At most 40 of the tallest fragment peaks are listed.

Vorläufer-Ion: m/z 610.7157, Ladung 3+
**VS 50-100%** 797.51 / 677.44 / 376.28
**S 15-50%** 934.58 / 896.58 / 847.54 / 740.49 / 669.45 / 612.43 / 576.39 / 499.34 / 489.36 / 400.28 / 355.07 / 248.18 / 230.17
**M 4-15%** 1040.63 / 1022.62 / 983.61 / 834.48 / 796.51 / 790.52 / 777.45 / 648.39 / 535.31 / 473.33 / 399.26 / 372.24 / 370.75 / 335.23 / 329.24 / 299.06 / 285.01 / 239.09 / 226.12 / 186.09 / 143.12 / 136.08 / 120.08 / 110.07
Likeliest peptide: (+229.16)-VAVIGAGVSGLTSLK(+229.16) (very high, 99%)
Chemical formula: C77[13C]8H150N18[15N]2O23
Theoretical neutral mass: 1829.1392 Da
Mass error: -7.6 ppm
Intensity explained: 74%
Precursor neutral mass: 1829.125 Da
Peak labels: 797.51 is b7, 376.28 is y1, 677.44 is y4, 669.45 is b5, 576.39 is y3, 230.17 is whole tag, 499.34 is b3, 489.36 is y2, 612.43 is b4, 740.49 is b6, 847.54 is y6, 400.28 is b2, 896.58 is b8, 934.58 is y7, 1040.63 is b10, 329.24 is b1, 1022.62 is b10-H2O, 186.09 is int GAG, 983.61 is b9, 790.52 is y5

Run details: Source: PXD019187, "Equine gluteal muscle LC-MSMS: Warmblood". Biological source: Equus caballus. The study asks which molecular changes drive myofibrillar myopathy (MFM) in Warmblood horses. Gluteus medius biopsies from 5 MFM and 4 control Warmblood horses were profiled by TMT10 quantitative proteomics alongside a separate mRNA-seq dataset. The sample: strain: Warmblood; material: gluteus medius muscle; mixed groups: myofibrillar myopathy and control horses in one TMT10 set; extract: RIPA buffer protein extract, tryptic peptides. The digest was prepared with trypsin. Data acquired on Q Exactive HF.